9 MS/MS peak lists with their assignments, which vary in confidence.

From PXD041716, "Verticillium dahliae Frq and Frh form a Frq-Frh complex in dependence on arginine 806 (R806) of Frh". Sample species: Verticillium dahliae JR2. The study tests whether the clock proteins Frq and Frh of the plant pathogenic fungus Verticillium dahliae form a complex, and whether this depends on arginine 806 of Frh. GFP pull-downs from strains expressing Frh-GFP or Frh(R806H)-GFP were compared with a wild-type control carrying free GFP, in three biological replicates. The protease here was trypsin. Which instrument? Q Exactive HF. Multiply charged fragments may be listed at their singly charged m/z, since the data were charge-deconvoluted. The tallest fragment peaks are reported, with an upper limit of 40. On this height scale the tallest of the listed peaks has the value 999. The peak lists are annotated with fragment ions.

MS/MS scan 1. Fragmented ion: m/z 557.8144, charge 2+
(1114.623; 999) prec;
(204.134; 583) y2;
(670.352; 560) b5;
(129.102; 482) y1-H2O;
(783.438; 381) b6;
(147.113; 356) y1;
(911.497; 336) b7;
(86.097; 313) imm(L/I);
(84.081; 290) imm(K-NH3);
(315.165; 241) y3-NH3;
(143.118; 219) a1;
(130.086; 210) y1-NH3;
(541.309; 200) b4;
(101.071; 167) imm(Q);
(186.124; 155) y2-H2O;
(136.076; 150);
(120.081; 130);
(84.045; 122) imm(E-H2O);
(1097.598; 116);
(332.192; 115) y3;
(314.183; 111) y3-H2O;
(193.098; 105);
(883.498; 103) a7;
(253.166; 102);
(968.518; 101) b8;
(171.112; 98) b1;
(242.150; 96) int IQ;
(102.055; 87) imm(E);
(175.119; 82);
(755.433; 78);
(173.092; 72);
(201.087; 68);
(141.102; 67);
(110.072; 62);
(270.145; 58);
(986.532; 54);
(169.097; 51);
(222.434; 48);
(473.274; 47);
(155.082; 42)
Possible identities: {"[+57.0215]-LRVDEIQGK": "fair", "LRVD[+57.0215]EIQGK": "speculative"}
The peaks do not settle the modification site.

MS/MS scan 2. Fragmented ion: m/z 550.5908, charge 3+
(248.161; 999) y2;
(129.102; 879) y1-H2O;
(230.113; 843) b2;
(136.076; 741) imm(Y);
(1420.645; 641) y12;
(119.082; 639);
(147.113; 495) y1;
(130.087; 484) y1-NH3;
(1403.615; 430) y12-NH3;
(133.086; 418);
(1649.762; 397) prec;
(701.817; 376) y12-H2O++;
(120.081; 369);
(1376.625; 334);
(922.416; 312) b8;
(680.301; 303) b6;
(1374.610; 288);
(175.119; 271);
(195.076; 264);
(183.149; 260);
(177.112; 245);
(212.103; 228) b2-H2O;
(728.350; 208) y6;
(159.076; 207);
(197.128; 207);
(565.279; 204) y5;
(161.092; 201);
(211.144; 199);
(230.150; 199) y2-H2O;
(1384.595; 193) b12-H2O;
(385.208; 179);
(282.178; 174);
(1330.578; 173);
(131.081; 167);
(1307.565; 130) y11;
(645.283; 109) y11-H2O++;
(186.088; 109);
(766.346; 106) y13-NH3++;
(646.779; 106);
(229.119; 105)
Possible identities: {"TQIGELLEYSTETK and a calcium ion in place of two protons (+37.947 Da), position not fixed by the fragments": "good"}

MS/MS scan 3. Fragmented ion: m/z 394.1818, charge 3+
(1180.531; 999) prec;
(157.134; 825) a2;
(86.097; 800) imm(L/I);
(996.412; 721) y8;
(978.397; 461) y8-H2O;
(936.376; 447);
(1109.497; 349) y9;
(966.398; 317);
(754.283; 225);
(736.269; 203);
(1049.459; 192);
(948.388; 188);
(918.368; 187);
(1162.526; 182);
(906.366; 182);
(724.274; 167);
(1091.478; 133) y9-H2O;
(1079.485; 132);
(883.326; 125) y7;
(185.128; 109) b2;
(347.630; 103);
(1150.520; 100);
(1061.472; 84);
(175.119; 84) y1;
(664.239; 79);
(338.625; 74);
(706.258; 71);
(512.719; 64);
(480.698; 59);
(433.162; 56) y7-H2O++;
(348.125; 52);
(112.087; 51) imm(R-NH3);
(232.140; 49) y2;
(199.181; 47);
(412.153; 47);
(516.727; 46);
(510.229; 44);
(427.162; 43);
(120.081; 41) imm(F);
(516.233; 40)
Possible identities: {"AILESYFSGR and a calcium ion in place of two protons (+37.947 Da), position not fixed by the fragments": "good"}

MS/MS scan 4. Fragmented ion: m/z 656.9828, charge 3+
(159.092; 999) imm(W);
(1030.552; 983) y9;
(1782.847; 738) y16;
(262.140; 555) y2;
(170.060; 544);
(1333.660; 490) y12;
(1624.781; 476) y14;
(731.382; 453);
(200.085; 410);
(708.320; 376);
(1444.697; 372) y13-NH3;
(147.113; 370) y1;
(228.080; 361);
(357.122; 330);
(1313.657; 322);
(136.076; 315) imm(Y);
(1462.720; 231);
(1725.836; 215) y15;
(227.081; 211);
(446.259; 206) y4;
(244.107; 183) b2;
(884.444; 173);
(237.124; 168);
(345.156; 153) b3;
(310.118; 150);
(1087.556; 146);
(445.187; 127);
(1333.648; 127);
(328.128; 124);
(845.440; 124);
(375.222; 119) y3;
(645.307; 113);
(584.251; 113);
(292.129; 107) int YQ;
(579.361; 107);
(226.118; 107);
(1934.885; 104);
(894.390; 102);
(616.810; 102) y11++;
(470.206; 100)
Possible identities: {"WGTYQTSDARVEEALDK": "firm"}

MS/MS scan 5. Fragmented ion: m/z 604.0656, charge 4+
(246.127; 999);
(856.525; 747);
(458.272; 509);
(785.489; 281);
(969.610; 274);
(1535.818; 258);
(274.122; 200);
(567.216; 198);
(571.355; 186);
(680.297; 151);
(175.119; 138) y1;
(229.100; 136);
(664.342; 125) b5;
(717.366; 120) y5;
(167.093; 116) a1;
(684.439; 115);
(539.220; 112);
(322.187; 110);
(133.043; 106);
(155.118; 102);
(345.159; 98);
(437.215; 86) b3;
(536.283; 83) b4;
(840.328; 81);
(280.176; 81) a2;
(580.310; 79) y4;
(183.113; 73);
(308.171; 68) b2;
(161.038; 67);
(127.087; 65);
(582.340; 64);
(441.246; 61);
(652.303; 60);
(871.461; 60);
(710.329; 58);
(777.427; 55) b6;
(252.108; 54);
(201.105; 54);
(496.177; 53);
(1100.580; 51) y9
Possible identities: {"[+57.0215]-HIEVQLLGDNHGNIVHLYER": "speculative", "H[+57.0215]IEVQLLGDNHGNIVHLYER": "speculative"}
The peaks do not settle the modification site.

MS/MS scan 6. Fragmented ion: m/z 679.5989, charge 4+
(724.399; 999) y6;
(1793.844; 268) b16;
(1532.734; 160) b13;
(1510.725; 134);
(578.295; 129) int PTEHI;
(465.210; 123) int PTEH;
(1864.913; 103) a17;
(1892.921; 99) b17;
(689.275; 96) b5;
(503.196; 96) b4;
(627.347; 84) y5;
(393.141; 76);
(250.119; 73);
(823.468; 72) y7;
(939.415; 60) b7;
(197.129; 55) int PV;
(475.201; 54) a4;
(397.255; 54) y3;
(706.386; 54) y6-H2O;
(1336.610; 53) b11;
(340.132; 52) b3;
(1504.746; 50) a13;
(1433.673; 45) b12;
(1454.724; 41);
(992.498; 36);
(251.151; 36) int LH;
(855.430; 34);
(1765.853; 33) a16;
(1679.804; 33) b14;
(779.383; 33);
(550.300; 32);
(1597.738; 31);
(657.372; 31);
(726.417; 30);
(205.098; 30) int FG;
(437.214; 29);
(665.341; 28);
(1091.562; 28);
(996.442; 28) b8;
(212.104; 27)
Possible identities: {"C[+39.9949]PVYWLHGPKDPVFGGVVPTEHIK": "fair"}

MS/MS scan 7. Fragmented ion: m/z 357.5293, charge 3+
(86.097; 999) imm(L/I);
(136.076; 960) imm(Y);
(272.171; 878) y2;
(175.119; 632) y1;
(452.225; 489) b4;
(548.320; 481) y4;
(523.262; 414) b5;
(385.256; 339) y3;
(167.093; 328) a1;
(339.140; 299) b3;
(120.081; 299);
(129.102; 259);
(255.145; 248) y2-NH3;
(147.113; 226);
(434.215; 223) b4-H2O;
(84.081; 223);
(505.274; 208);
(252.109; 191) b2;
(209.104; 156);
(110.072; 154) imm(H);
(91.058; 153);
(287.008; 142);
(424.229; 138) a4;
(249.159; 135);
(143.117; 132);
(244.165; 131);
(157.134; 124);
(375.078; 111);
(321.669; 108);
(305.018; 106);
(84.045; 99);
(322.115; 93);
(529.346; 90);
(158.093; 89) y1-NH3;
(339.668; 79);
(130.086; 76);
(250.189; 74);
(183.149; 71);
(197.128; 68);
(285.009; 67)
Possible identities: {"[+57.0215]-HGSLAYLPR": "tentative", "H[+57.0215]GSLAYLPR": "speculative"}
The peaks do not settle the modification site.

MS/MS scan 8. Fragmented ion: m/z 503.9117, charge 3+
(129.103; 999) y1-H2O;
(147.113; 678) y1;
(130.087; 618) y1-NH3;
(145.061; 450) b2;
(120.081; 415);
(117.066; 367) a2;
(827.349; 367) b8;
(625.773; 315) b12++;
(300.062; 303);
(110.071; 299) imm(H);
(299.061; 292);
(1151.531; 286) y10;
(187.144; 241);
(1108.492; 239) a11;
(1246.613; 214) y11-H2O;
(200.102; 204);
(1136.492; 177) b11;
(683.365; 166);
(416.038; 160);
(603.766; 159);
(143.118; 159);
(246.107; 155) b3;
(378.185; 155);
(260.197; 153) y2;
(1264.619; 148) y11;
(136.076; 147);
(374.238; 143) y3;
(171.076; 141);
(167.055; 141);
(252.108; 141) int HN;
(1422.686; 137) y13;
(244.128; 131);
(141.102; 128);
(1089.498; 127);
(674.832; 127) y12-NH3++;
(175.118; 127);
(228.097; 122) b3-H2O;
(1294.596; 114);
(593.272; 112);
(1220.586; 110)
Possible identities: {"SGTLTTLDTAHNLK plus a calcium ion in place of two protons (+37.947 Da), site not determined": "good"}

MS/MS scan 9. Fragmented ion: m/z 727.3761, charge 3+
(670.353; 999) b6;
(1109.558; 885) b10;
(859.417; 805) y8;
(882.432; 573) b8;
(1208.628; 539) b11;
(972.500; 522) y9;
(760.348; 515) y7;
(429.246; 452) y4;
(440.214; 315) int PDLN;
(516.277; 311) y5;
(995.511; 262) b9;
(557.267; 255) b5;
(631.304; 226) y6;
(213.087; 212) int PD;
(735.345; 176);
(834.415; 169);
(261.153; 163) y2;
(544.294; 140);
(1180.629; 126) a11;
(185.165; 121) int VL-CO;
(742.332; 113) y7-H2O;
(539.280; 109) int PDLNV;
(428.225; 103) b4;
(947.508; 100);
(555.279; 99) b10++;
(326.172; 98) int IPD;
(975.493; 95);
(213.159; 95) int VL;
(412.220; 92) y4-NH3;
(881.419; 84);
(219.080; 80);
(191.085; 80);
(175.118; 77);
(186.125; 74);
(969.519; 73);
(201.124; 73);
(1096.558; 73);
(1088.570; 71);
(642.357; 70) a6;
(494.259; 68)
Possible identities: {"RVGDEIPDLNVLVEDSPANK": "firm"}